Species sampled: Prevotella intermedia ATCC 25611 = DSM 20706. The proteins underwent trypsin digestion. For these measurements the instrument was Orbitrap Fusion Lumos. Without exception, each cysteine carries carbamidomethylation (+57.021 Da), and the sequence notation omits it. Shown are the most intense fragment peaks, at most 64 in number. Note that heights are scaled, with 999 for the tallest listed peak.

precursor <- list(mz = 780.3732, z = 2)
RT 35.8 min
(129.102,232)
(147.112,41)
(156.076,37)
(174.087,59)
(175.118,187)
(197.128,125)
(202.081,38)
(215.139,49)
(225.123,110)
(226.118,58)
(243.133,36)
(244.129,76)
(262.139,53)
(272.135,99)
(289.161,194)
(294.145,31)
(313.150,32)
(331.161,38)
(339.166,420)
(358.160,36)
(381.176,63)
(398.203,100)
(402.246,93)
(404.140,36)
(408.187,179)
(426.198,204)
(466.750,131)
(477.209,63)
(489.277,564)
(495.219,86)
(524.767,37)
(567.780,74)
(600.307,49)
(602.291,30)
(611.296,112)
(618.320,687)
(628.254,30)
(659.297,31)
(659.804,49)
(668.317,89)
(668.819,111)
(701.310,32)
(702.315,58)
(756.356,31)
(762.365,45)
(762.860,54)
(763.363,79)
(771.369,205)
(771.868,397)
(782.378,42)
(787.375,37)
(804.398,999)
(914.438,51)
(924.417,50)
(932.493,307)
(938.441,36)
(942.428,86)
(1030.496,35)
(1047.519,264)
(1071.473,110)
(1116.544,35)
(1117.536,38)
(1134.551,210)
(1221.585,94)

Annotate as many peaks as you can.
y6 at 804.398, y5 at 618.320, y4 at 489.277, b3 at 339.166, p-NH3++ at 771.868, y7 at 932.493, y8 at 1047.519, y9 at 1134.551, p-H2O++ at 771.369, b4 at 426.198, y2 at 289.161, y1 at 175.118, b4-H2O at 408.187, y7++ at 466.750, a2 at 197.128, y10++ at 611.296, y11++ isotope at 668.819, b9 at 1071.473, b2 at 225.123, a4 at 398.203, y2-NH3 at 272.135, y10 at 1221.585, y3 at 402.246, y11++ at 668.317, b8 at 942.428, b5-H2O at 495.219, int(DK) at 244.129, y9++ at 567.780, int(NS-CO) at 174.087, a8 at 914.438, b8-H2O at 924.417, y5-H2O at 600.307, y11-NH3++ at 659.804, int(SDK) at 331.161, y9-NH3 at 1117.536, int(NS) at 202.081, y6-NH3 at 787.375, int(NSSD) at 404.140, y8-NH3 at 1030.496, y9-H2O at 1116.544, int(SDK-H2O) at 313.150, b7 at 756.356, b6 at 628.254, y10-H2O++ at 602.291

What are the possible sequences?
1) [Gln->pyro-Glu]-QLNSSDKWESINR: 0.99